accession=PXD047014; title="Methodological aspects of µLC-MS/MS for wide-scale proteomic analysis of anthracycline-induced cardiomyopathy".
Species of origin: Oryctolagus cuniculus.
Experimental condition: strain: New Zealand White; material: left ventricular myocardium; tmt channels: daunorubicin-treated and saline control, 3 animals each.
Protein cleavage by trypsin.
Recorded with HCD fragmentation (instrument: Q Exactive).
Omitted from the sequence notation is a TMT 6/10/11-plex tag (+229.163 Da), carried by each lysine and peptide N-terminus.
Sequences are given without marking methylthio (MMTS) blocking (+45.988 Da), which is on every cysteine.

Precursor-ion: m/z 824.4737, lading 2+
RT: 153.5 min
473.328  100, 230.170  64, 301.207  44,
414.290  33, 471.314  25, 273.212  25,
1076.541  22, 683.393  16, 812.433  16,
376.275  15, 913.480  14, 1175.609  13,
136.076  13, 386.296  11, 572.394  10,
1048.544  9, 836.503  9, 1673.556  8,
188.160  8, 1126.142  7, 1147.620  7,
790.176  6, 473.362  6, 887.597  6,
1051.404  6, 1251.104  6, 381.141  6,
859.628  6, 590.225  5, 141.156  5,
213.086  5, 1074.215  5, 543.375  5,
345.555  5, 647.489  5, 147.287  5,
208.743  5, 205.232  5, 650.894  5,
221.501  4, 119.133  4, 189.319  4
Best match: ALGPDETYVPK (99%)
Molecular formula: C70[13C]8H124N14[15N]2O22
Precursor mass error: +2.6 ppm
Share of listed intensity explained: 78%
Backbone bonds with an ion: 9 of 10
Protein: Albumin (ALB, P49065)
Position in protein: 514-524
Protein's organism: Oryctolagus cuniculus
Neutral mass: 1646.933 Da
Annotated peaks:
136.076	immonium Y
213.086	internal-PD
230.170	cleaved tag
273.212	a1
301.207	b1
376.275	y1
386.296	a2
414.290	b2
471.314	b3
473.328	y2
572.394	y3
683.393	b5
812.433	b6
836.503	y5
913.480	b7
1048.544	a8
1076.541	b8
1147.620	a9
1175.609	b9